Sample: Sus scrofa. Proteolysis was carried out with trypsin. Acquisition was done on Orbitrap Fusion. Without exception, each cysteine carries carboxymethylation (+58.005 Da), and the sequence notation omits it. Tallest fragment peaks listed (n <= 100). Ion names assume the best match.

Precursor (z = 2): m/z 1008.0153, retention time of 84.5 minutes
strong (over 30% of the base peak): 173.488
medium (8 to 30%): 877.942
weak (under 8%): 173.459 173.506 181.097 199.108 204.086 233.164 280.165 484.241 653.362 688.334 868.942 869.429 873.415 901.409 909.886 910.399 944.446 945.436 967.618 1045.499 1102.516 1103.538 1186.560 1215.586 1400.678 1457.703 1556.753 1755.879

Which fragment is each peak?
- y(4), 484.24
- y(6) +GF, 688.33
- y(8) +GQ, 873.42
- y(9) +A, 944.45
- y(10) +T, 1045.50
- y(11) +G, 1102.52
- y(12) +L, 1215.59
- y(14) +GQ, 1400.68
- y(15) +G, 1457.70
- y(16) +V, 1556.75
- y(18)^2 +PT, 877.94
- y(18)-H2O^2, 868.94
- y(18)-NH3^2, 869.43
- a(2), 233.16

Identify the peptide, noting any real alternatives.
1. FLPTVGGQLGTAGQGFSYSK: 99%